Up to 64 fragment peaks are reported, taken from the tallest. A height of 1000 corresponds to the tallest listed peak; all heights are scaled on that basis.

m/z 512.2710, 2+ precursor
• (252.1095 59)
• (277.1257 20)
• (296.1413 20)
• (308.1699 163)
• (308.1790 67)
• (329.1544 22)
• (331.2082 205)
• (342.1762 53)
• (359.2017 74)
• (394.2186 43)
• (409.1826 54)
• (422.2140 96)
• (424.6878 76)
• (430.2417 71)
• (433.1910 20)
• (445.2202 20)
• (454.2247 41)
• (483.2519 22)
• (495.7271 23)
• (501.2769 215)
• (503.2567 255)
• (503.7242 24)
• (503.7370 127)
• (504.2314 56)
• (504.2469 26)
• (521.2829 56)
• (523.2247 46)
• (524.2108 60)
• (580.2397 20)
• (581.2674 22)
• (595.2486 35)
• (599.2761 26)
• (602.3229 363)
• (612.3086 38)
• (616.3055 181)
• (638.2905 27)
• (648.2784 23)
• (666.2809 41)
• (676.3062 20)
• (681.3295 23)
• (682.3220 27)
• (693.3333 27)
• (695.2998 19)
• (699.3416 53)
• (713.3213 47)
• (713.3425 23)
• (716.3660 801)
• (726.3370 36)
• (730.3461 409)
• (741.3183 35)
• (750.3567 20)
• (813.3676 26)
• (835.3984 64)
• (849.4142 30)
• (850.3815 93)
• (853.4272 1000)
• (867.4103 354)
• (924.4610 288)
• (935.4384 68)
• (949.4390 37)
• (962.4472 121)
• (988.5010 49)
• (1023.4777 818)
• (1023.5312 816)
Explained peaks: 252.11 HN internal | 308.17 b3 | 331.21 y3 | 394.22 a4 | 422.21 b4 | 454.22 y9-NH3^2 | 503.26 y5 | 521.28 b5 | 602.32 y6 | 676.31 b7-NH3 | 693.33 b7 | 699.34 y7-NH3 | 716.37 y7 | 750.36 b8 | 849.41 b9 | 853.43 y8 | 924.46 y9 | 1023.53 p
What it could be:
* VAHNVGDGVR - very high
Mods: none
Chemical formula: C42H70N16O14
Mass error: +1.7 ppm
Intensity explained: 54%
Source protein: DUF1287 domain-containing protein (CCNA_01443, A0A0H3C837)
Taxon: Caulobacter vibrioides
Observed mass: 1022.527 Da

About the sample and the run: Sample origin: Caulobacter vibrioides NA1000. Experimental condition: strain: NA1000; material: whole cells. The sample was digested using trypsin. Spectrometer: timsTOF Pro.